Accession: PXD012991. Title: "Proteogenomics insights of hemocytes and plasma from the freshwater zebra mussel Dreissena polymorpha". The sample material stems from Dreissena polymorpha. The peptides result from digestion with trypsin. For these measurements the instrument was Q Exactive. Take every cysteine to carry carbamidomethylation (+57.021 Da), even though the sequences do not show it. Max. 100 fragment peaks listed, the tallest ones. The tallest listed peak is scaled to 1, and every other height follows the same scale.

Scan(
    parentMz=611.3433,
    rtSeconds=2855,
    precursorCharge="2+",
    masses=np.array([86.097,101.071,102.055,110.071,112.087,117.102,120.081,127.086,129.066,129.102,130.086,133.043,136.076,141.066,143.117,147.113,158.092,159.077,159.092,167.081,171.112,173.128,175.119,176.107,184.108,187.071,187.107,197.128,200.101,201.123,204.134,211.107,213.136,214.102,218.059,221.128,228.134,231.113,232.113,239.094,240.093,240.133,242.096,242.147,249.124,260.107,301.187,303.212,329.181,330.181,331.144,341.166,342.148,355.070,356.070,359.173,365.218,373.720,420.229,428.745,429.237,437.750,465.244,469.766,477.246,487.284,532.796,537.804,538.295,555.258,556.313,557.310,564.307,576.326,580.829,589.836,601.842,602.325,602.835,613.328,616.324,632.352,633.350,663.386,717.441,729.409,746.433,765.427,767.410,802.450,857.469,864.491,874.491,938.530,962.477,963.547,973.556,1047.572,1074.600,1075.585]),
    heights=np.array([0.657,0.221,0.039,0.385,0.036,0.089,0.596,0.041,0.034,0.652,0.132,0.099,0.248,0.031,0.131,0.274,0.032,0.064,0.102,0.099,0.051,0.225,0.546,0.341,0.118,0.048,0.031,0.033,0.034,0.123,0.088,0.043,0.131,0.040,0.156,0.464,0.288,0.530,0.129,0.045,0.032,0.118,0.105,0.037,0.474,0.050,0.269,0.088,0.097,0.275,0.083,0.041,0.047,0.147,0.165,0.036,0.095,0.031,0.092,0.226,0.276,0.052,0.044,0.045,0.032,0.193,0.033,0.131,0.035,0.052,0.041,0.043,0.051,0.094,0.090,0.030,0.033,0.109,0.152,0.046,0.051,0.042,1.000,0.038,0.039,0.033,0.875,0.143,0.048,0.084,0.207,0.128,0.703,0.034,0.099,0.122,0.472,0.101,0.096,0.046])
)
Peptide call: FTVQLGCIKR (99%)
Modifications: only the fixed ones; Elemental formula: C54H92N16O14S; Bond coverage: 8 of 9; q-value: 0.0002; Organism: Dreissena polymorpha
Ions assigned:
m/z 86.097: immonium L/I
m/z 101.071: immonium Q
m/z 112.087: immonium R-NH3
m/z 120.081: immonium F
m/z 133.043: immonium C(cam)
m/z 143.117: internal LG-CO
m/z 158.092: y1-NH3
m/z 171.112: internal LG
m/z 173.128: internal TV-CO
m/z 175.119: y1
m/z 201.123: internal TV
m/z 218.059: internal GC
m/z 221.128: a2
m/z 228.134: internal VQ
m/z 231.113: b2-H2O
m/z 242.147: internal QL
m/z 249.124: b2
m/z 303.212: y2
m/z 329.181: internal TVQ
m/z 330.181: b3-H2O
m/z 331.144: internal LGC
m/z 373.720: y6^2
m/z 429.237: y7-NH3^2
m/z 437.750: y7^2
m/z 487.284: y8^2
m/z 537.804: y9^2
m/z 576.326: y4
m/z 602.325: p-H2O^2
m/z 602.835: p-NH3^2
m/z 616.324: y5-NH3
m/z 633.350: y5
m/z 729.409: y6-NH3
m/z 746.433: y6
m/z 857.469: y7-NH3
m/z 874.491: y7
m/z 973.556: y8
m/z 1047.572: b9
m/z 1074.600: y9